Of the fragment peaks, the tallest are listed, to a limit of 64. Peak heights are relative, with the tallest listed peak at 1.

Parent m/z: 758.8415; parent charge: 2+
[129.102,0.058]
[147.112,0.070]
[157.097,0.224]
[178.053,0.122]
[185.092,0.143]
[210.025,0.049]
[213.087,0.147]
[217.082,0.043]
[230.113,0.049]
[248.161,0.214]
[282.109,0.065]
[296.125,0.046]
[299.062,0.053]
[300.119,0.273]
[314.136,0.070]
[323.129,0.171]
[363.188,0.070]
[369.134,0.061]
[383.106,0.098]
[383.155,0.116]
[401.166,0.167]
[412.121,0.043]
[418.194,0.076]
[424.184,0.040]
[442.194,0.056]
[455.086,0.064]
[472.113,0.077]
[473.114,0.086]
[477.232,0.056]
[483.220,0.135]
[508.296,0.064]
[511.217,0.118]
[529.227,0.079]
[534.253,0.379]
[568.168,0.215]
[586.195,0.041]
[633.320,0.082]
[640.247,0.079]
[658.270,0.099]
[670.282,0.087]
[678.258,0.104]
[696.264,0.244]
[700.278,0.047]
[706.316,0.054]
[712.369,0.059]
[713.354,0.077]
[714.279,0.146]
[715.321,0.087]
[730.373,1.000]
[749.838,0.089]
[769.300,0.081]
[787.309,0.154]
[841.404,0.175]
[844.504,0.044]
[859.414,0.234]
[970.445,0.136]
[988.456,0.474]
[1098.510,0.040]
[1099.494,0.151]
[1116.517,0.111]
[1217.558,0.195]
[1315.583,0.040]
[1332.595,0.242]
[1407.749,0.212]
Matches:
1) SPDTQEEPVGNDTK	99%
Formula: C61H97N17O28 | Monoisotopic mass: 1515.6689 Da | Explained intensity: 74% | Backbone bonds with an ion: 13 of 13 | From protein: Nucleolar GTP-binding protein 2 (Gnl2, Q99LH1) | Measured neutral mass: 1515.668 Da | Stretches of unproven order: none
Explained peaks: 147.112 -> y1 +K | 248.161 -> y2 +T | 363.188 -> y3 +D | 477.232 -> y4 +N | 534.253 -> y5 +G | 633.320 -> y6 +V | 730.373 -> y7 +P | 859.414 -> y8 +E | 988.456 -> y9 +E | 1116.517 -> y10 +Q | 1217.558 -> y11 +T | 1332.595 -> y12 +D | 715.321 -> y13^2 +P | 185.092 -> b2 +SP | 300.119 -> b3 +D | 401.166 -> b4 +T | 529.227 -> b5 +Q | 658.270 -> b6 +E | 787.309 -> b7 +E | 129.102 -> y1-H2O | 712.369 -> y7-H2O | 713.354 -> y7-NH3 | 841.404 -> y8-H2O | 970.445 -> y9-H2O | 1098.510 -> y10-H2O | 1099.494 -> y10-NH3 | 706.316 -> y13-H2O^2 | 282.109 -> b3-H2O | 383.155 -> b4-H2O | 511.217 -> b5-H2O | 769.300 -> b7-H2O | 157.097 -> a2 | 749.838 -> precursor-H2O^2 | 213.087 -> int. PD | 217.082 -> int. DT | 230.113 -> int. TQ | 296.125 -> int. PDT-H2O | 314.136 -> int. PDT | 442.194 -> int. PDTQ | 483.220 -> int. PVGND | 700.278 -> int. PDTQEE

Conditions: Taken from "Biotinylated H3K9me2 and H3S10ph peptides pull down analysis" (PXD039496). Sample origin: Mus musculus. Mouse spermatogonial stem cells were differentiated in vitro for 48 h by co-culture with testicular somatic cells, and lysates were used for pull-down with biotinylated histone H3 peptides. Unmodified H3, H3K9me2 and H3S10ph peptide baits (three replicates each) were compared to identify modification-specific binding proteins. Conditions of this sample: strain: EGFP-SSC cell line; material: spermatogonial stem cell lysate; treatment: H3S10ph peptide bait; time: 48 h differentiation co-culture; extract: biotin-streptavidin peptide pull-down, on-bead digest. Enzyme: trypsin. Instrument | Orbitrap Fusion Lumos. Fragments with a clear isotope pattern were recalculated as singly charged ions.